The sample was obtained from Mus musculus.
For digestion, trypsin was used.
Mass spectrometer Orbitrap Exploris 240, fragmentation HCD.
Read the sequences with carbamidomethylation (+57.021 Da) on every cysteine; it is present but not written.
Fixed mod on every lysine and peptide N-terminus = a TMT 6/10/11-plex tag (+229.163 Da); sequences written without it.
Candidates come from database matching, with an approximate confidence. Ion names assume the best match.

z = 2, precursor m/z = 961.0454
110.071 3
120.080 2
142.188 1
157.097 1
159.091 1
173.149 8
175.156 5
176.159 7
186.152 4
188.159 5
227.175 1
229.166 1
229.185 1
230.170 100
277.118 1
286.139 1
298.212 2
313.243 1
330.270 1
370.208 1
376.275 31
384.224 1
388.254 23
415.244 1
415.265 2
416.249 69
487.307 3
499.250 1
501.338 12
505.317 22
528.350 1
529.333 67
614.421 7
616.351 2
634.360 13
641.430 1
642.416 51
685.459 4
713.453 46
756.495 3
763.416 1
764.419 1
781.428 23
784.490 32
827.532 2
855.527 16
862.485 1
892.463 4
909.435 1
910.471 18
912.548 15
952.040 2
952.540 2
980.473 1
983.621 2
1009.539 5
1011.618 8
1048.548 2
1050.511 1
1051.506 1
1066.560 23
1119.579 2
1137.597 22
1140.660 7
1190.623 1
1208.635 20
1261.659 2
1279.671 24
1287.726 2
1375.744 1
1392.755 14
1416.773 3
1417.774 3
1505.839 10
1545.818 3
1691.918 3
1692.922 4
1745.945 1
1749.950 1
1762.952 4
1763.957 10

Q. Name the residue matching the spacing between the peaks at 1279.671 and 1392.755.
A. Gap of 113.084 observed, consistent with residue mass 113.084 for leucine or isoleucine (L/I).

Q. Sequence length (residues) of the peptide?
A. The peptide is 13 residues long.

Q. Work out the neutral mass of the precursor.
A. The value is 1920.076 Da, the product of (m/z − 1.00728) and 2.

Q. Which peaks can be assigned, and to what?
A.
y1 +K: 376.275
y2 +E: 505.317
y3 +E: 634.360
y4 +F: 781.428
y5 +E: 910.471
y6 +V: 1009.539
y7 +G: 1066.560
y8 +A: 1137.597
y9 +A: 1208.635
y10 +A: 1279.671
y11 +L: 1392.755
y12 +L: 1505.839
b1 +W: 416.249
b2 +L: 529.333
b3 +L: 642.416
b4 +A: 713.453
b5 +A: 784.490
b6 +A: 855.527
b7 +G: 912.548
b8 +V: 1011.618
b9 +E: 1140.660
b10 +F: 1287.726
b11 +E: 1416.773
b12 +E: 1545.818
y2-H2O: 487.307
y3-H2O: 616.351
y4-H2O: 763.416
y5-H2O: 892.463
y7-H2O: 1048.548
y8-H2O: 1119.579
y9-H2O: 1190.623
y10-H2O: 1261.659
a1: 388.254
a2: 501.338
a3: 614.421
a4: 685.459
a5: 756.495
a6: 827.532
a8: 983.621
precursor-H2O++: 952.040
int. GV: 157.097
int. LL: 227.175
int. EF: 277.118
int. GVE: 286.139
int. LLA: 298.212
Imm-F: 120.080
Imm-W: 159.091
cleaved tag: 230.170
precursor-H2O++ isotope: 952.540
b11 isotope: 1417.774

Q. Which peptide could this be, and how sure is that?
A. {"WLLAAAGVEFEEK": "99%"}

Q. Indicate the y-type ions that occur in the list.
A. y1, y2, y3, y4, y5, y6, y7, y8, y9, y10, y11 and y12.